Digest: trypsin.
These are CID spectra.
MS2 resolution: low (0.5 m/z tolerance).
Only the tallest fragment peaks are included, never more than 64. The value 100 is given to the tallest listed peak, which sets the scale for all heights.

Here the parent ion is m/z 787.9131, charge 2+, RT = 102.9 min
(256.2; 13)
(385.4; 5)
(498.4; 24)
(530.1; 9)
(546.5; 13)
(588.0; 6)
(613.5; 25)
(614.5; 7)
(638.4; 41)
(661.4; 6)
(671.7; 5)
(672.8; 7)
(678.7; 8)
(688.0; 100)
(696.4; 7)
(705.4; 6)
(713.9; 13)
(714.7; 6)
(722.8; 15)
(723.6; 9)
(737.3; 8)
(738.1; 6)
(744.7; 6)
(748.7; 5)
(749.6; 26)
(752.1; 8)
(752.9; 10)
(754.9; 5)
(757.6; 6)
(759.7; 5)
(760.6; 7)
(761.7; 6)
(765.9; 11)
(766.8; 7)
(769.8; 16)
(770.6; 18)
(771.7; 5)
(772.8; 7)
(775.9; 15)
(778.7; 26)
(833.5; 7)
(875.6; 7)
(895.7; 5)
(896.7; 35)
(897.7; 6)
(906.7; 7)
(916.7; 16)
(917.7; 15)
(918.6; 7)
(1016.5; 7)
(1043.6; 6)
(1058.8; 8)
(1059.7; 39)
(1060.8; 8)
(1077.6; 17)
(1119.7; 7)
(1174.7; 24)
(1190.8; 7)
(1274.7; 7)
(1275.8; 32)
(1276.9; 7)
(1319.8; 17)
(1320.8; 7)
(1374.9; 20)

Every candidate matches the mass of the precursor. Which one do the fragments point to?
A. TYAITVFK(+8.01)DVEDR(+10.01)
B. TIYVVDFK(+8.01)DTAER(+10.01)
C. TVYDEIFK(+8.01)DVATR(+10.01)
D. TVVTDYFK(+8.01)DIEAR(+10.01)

Choose D, TVVTDYFK(+8.01)DIEAR(+10.01).

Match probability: 99%
Fragment ions: 256.2 is y2 | 385.4 is y3 | 613.5 is y5 | 749.6 is y6 | 896.7 is y7 | 1059.7 is y8 | 1174.7 is y9 | 588.0 is y9++ | 1275.8 is y10 | 638.4 is y10++ | 1374.9 is y11 | 688.0 is y11++ | 1077.6 is b9 | 1190.8 is b10 | 1319.8 is b11 | 661.4 is b6-H2O | 498.4 is y4 or b5-H2O | 614.5 is y5 M+1 | 897.7 is y7 M+1 | 1276.9 is y10 M+1 | 1320.8 is b11 M+1